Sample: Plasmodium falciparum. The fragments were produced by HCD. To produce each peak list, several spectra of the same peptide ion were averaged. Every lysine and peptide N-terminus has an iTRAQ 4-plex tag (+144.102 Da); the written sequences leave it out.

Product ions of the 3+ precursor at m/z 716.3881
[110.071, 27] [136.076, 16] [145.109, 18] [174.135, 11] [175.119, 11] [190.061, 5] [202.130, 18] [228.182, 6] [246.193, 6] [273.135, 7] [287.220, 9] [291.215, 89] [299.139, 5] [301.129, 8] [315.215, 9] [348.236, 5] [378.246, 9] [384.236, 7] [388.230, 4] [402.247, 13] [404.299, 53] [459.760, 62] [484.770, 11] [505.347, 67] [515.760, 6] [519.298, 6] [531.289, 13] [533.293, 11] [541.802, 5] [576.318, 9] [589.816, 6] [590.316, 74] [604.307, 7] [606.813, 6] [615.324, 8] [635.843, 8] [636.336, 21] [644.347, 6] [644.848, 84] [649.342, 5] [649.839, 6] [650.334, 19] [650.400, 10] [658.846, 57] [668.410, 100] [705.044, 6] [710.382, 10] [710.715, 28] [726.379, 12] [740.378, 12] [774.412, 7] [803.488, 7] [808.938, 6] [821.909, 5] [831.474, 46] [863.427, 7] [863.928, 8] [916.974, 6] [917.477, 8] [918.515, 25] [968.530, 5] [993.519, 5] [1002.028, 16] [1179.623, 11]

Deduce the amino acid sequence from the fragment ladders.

The precursor is at m/z 716.3881, its charge is 3+, and its neutral mass is 2146.142 Da.

In the y series, reading runs from the C-terminus and begins at water plus a proton (19.018):
y1 291.215: +272.197 = K(+144.10)
y2 404.299: +113.084 = L/I
y3 505.347: +101.048 = T
y4 668.410: +163.063 = Y
y5 831.474: +163.064 = Y
y6 968.530: +137.056 = H
Intact peptide (MH+) less the final y ion: 1178.62 = residues left unassigned

b series | from N-terminus | start H+ (1.007):
b1 202.130: +201.123 = G with the terminal +144.10
b2 315.215: +113.085 = L/I
b3 402.247: +87.032 = S
b4 531.289: +129.042 = E
b5 803.488: +272.199 = K(+144.10)
b6 918.515: +115.027 = D
b8 1179.623: +261.108 = a mass that would fit F + N

So far the sequence reads GLSEKD[gap 261.108]HYYTLK, with masses in place of the unread parts. L is written for L/I.

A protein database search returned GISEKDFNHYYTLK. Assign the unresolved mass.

261.108 Da is FN, whose residues add up to 261.111.
The whole peptide comes to 2146.142 Da, against 2146.142 measured.

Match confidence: firm, 99%
Peak assignments: H immonium at 110.071, Y immonium at 136.076, tag ion at 145.109, a1 at 174.135, b1 at 202.130, int. HY-CO at 273.135, a2 at 287.220, y1 at 291.215, int. HY at 301.129, b2 at 315.215, b3-H2O at 384.236, int. KD at 388.230, b3 at 402.247, y2 at 404.299, b6 2+ at 459.760, y6 2+ at 484.770, y3 at 505.347, b4 at 531.289, b7 2+ at 533.293, b8 2+ at 590.316, int. SEKD at 604.307, y8-NH3 2+ at 606.813, y8 2+ at 615.324, y13 3+ at 649.342, b9-H2O 2+ at 649.839, b9-NH3 2+ at 650.334, y4-H2O at 650.400, b9 2+ at 658.846, y4 at 668.410, prec-H2O 3+ at 710.382, prec-NH3 3+ at 710.715, b10 2+ at 740.378, b5 at 803.488, y10 2+ at 808.938, b11 2+ at 821.909, y5 at 831.474, b12-H2O 2+ at 863.427, b12-H2O 2+ 13C at 863.928, y12 2+ at 916.974, y12 2+ 13C at 917.477, b6 at 918.515, y6 at 968.530, b8 at 1179.623